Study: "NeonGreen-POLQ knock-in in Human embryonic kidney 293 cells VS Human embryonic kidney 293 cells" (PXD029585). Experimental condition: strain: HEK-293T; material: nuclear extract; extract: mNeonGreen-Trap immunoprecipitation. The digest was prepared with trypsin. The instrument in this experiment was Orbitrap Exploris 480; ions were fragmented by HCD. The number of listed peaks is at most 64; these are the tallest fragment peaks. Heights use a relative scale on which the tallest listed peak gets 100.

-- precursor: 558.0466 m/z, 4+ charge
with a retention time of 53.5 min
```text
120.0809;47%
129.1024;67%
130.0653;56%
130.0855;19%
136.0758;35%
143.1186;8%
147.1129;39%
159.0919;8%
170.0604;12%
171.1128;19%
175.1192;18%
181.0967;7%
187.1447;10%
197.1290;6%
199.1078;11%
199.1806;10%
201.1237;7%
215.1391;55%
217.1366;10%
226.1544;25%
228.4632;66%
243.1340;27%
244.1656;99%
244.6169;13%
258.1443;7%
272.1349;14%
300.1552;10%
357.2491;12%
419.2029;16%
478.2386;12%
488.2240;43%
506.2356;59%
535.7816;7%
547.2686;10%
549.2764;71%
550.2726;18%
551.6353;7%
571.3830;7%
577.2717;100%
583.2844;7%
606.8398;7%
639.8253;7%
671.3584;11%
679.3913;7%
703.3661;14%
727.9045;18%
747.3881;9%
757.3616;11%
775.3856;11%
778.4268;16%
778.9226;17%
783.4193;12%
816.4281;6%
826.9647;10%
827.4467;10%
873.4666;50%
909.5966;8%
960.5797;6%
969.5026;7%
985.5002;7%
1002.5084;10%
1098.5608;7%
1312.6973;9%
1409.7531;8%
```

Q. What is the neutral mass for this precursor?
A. First m/z − 1.00728, then × 4: 2228.157 Da.

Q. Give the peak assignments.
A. imm F at 120.0809; y1-H2O at 129.1024; y1-NH3 at 130.0855; y1 at 147.1129; PT-CO internal at 171.1128; PT-H2O internal at 181.0967; TL-CO internal at 187.1447; TL-H2O internal at 197.1290; PT internal at 199.1078; TL internal at 215.1391; y2-H2O at 226.1544; LE internal at 243.1340; y2 at 244.1656; b4-H2O 2+ at 244.6169; b2 at 272.1349; y3 at 357.2491; b3 at 419.2029; a4 at 478.2386; b4-H2O at 488.2240; b4 at 506.2356; a5 at 549.2764; y14 3+ at 551.6353; y5 at 571.3830; b5 at 577.2717; y10 2+ at 606.8398; y11 2+ at 671.3584; y12 2+ at 727.9045; b7-H2O at 757.3616; y13 2+ at 778.4268; y13 2+ isotope at 778.9226; y8 at 960.5797

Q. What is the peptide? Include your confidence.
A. RDFSAPTLEDHFNKTILPK (0.99)